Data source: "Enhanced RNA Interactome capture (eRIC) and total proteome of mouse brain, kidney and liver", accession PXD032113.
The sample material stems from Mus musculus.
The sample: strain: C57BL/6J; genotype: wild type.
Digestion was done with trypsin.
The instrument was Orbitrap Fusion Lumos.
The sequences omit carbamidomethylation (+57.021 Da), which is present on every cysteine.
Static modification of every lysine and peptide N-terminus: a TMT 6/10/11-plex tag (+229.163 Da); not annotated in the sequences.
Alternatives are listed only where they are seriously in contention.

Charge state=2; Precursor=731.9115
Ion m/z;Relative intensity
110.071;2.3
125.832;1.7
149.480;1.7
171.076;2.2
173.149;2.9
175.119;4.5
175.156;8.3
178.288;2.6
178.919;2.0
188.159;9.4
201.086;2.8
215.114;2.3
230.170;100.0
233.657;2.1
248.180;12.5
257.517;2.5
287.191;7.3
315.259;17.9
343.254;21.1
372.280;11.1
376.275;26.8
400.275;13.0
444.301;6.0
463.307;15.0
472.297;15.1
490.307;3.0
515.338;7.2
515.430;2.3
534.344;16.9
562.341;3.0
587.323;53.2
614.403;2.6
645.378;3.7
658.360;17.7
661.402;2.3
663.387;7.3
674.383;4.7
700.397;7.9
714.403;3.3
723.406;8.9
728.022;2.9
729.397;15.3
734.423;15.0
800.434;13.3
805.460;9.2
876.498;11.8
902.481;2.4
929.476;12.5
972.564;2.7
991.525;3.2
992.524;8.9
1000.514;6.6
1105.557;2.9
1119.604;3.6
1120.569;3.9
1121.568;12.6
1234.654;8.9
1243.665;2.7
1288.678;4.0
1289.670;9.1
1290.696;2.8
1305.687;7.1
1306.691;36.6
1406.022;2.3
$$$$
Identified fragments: 376.275 -> y1 +K | 463.307 -> y2 +S | 534.344 -> y3 +A | 663.387 -> y4 +E | 734.423 -> y5 +A | 805.460 -> y6 +A | 876.498 -> y7 +A | 991.525 -> y8 +D | 1120.569 -> y9 +E | 343.254 -> b1 +L | 472.297 -> b2 +E | 587.323 -> b3 +D | 658.360 -> b4 +A | 729.397 -> b5 +A | 800.434 -> b6 +A | 929.476 -> b7 +E | 1000.514 -> b8 +A | 645.378 -> y4-H2O | 315.259 -> a1 | 444.301 -> a2 | 201.086 -> int. AE | 230.170 -> intact tag
Top candidate: LEDAAAEASK (confidence 0.99)
Modifications: only the fixed ones
Chemical formula: C57[13C]8H109N13[15N]2O22
Calculated monoisotopic mass: 1461.8081 Da
Precursor error: +0.3 ppm
Bonds covered: 9 of 9
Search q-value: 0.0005
Protein match: Serine/threonine-protein kinase MRCK beta (Cdc42bpb, Q7TT50)
Position in protein: 633-642
Species: Mus musculus
Order not shown by the fragments: none